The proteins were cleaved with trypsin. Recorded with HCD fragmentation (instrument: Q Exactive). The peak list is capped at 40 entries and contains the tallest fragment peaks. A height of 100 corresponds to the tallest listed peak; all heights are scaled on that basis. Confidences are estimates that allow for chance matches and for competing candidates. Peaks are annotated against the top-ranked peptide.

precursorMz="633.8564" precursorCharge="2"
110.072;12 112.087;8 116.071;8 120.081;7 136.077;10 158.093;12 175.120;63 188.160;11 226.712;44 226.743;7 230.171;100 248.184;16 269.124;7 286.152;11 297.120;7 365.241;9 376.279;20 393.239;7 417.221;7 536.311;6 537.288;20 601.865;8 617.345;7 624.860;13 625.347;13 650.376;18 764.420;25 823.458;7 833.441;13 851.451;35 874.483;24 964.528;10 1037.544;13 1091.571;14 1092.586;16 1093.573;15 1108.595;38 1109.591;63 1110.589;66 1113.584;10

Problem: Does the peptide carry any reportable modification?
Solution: Affirmative: a TMT 6/10/11-plex tag on the N-terminus.

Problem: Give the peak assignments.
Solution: y1 175.120, y5 617.345, y8 874.483, b1 393.239, b3 537.288, b4 650.376, b5 764.420, b6 851.451, b7 964.528, b8 1092.586, y1-17 158.093, y2-17 286.152, b6-18 833.441, a1 365.241, a6 823.458, prec-18(2+) 624.860, prec-17(2+) 625.347, Imm-R-17 112.087, Imm-Y 136.077, whole tag 230.171, b8 M+1 1093.573

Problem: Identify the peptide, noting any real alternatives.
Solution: (tmt)-YGSLNSLQR
Estimated confidence: 0.90
Not ruled out: nothing close

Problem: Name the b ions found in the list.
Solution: b1, b3, b4, b5, b6, b7 and b8.